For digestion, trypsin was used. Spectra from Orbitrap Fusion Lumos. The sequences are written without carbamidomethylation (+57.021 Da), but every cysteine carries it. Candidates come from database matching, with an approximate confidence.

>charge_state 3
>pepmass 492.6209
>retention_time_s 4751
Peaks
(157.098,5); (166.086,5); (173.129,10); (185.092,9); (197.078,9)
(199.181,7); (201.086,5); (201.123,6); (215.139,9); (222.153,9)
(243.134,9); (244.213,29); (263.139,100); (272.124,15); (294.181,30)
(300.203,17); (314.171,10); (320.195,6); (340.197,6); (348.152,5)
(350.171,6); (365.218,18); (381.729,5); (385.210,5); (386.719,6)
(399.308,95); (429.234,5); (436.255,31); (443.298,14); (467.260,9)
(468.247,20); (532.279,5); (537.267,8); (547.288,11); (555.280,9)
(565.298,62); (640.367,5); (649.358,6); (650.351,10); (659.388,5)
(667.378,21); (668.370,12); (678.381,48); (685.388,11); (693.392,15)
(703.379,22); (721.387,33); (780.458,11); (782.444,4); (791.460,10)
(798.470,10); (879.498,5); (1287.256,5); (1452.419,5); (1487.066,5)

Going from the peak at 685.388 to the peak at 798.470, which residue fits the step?
It works out to 113.082, which fits leucine or isoleucine (L/I) (residue mass 113.084).

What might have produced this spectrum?
QKLDLSLIEAAFK
Confidence: confident
Alternatives: none in contention

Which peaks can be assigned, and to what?
294.18 is y2, 365.22 is y3, 436.26 is y4, 565.30 is y5, 678.38 is y6, 791.46 is y7, 685.39 is b6, 798.47 is b7, 547.29 is y5-H2O, 467.26 is b4-H2O, 468.25 is b4-NH3, 667.38 is b6-H2O, 780.46 is b7-H2O, 272.12 is int. EAA, 314.17 is int. IEA, 385.21 is int. IEAA, 429.23 is int. LDLS

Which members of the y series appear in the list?
y2, y3, y4, y5, y6 and y7.

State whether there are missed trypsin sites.
1 missed: after K2.

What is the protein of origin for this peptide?
Diaphanous protein, putative (EHI_125300, C4M622), residues 763 to 775 (not unique: other genes encoding it, 1).

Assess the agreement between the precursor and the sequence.
theoretical_mz=492.6205; error=+0.9 ppm.